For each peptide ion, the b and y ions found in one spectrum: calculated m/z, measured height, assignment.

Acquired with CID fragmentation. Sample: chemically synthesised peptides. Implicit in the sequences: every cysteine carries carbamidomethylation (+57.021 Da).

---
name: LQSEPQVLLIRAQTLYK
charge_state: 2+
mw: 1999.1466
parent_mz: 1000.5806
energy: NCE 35
mz: [310.176, 329.182, 423.260, 458.225, 524.308, 553.340, 555.277, 639.382, 652.366, 659.416, 674.901, 683.336, 723.404, 723.446, 738.930, 771.972, 782.404, 789.454, 836.493, 845.996, 879.505, 880.009, 895.488, 927.528, 992.589, 1008.572, 1105.673, 1121.656, 1218.757, 1277.758, 1317.825, 1348.795, 1445.884, 1476.853, 1542.937, 1577.901, 1671.979, 1690.985, 1759.011, 1854.048]
intensity: [5, 1, 5, 4, 9, 2, 1, 1, 4, 2, 1, 4, 9, 9, 2, 100, 6, 2, 8, 5, 53, 53, 6, 11, 21, 3, 24, 5, 27, 8, 8, 7, 3, 12, 33, 8, 2, 20, 8, 3]
assignment: ["y2", "b3", "y3", "b4", "y4", "y9^2+", "b5", "b11^2+", "y5", "y11^2+", "b12^2+", "b6", "y6", "y12^2+", "b13^2+", "y13^2+", "b7", "b14^2+", "y14^2+", "b15^2+", "y7", "y15^2+", "b8", "b16^2+", "y8", "b9", "y9", "b10", "y10", "b11", "y11", "b12", "y12", "b13", "y13", "b14", "y14", "b15", "y15", "b16"]

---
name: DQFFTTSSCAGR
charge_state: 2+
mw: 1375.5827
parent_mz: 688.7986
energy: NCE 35
mz: [232.140, 244.093, 303.178, 319.140, 391.161, 420.187, 463.208, 538.230, 550.240, 567.256, 631.285, 637.272, 639.277, 738.320, 740.325, 827.357, 839.368, 914.389, 986.436, 1074.420, 1133.504, 1145.457, 1202.478, 1261.563]
intensity: [6, 45, 8, 2, 38, 2, 29, 29, 42, 42, 11, 48, 29, 51, 16, 11, 100, 7, 58, 7, 63, 10, 5, 1]
assignment: ["y2", "b2", "y3", "y6^2+", "b3", "y8^2+", "y4", "b4", "y5", "y10^2+", "y11^2+", "y6", "b5", "y7", "b6", "b7", "y8", "b8", "y9", "b9", "y10", "b10", "b11", "y11"]

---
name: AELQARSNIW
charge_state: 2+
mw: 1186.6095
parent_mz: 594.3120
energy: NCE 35
mz: [201.087, 205.097, 314.171, 318.181, 335.188, 338.182, 432.224, 435.725, 437.730, 442.230, 492.267, 494.272, 513.267, 519.256, 558.793, 669.368, 675.357, 746.394, 756.400, 870.443, 874.453, 983.527, 987.537, 1116.580]
intensity: [5, 33, 6, 13, 1, 1, 2, 16, 1, 6, 93, 37, 7, 5, 2, 13, 14, 21, 5, 26, 13, 100, 6, 1]
assignment: ["b2", "y1", "b3", "y2", "b6^2+", "y5^2+", "y3", "b8^2+", "y7^2+", "b4", "b9^2+", "y8^2+", "b5", "y4", "y9^2+", "b6", "y5", "y6", "b7", "b8", "y7", "b9", "y8", "y9"]

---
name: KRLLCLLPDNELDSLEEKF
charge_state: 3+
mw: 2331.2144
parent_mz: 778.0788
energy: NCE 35
mz: [256.189, 285.203, 294.181, 333.179, 336.205, 376.695, 392.747, 398.287, 423.224, 434.208, 449.289, 490.750, 497.815, 511.371, 552.266, 555.272, 555.329, 612.293, 612.350, 665.350, 671.402, 676.871, 718.333, 733.413, 752.383, 784.486, 790.927, 831.417, 834.443, 867.409, 890.985, 897.570, 911.432, 955.506, 980.494, 994.623, 1020.028, 1024.516, 1084.075, 1109.536, 1109.650, 1223.579, 1223.693, 1338.606, 1352.735, 1435.659, 1465.820, 1548.743]
intensity: [1, 3, 6, 1, 3, 1, 9, 3, 10, 1, 41, 3, 3, 8, 8, 23, 23, 26, 26, 18, 5, 30, 100, 19, 30, 13, 18, 5, 10, 26, 28, 71, 4, 63, 25, 2, 50, 1, 20, 15, 15, 16, 16, 5, 1, 43, 1, 1]
assignment: ["b4^2+", "b2", "y2", "y5^2+", "b5^2+", "y6^2+", "b6^2+", "b3", "y3", "y7^2+", "b7^2+", "y8^2+", "b8^2+", "b4", "y4", "y9^2+", "b9^2+", "y10^2+", "b10^2+", "y5", "b5", "b11^2+", "y12^2+", "b12^2+", "y6", "b6", "b13^2+", "y14^2+", "b14^2+", "y7", "b15^2+", "b7", "y15^2+", "b16^2+", "y8", "b8", "b17^2+", "y17^2+", "b18^2+", "y9", "b9", "y10", "b10", "y11", "b11", "y12", "b12", "y13"]